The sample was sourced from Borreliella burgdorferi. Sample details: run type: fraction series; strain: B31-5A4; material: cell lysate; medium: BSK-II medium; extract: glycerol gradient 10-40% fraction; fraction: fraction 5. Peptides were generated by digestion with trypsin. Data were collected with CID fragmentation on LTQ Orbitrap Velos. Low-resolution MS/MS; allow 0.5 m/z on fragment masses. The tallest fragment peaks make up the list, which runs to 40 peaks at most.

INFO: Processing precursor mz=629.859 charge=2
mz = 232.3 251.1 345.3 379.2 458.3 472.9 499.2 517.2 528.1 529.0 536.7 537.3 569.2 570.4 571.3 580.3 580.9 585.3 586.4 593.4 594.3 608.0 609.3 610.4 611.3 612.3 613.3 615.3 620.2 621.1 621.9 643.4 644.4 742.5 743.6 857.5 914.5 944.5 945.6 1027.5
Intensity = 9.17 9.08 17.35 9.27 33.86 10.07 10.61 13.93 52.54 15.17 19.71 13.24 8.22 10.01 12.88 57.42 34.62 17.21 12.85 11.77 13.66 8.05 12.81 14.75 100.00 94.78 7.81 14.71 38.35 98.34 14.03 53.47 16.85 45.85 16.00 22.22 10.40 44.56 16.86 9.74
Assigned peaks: 232.3 -> y2 | 345.3 -> y3 | 458.3 -> y4 | 586.4 -> y5 | 643.4 -> y6 | 742.5 -> y7 | 857.5 -> y8 | 944.5 -> y9 | 472.9 -> y9++ | 580.3 -> y11++ | 517.2 -> b5 | 914.5 -> b9 | 1027.5 -> b10 | 499.2 -> b5-H2O | 621.1 -> prec-H2O++ | 644.4 -> y6 M+1 | 743.6 -> y7 M+1 | 945.6 -> y9 M+1
Potential peptides:
  VSQSDVGKIIGR, almost certain, 99%
Mods: none
Calculated monoisotopic mass: 1257.7041 Da
Share of listed intensity explained: 48%
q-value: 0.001
Source protein: RNA-binding protein KhpA (khpA, O51639)
Taxon: Borreliella burgdorferi
Order not shown by the fragments: S2-Q3, G11-R12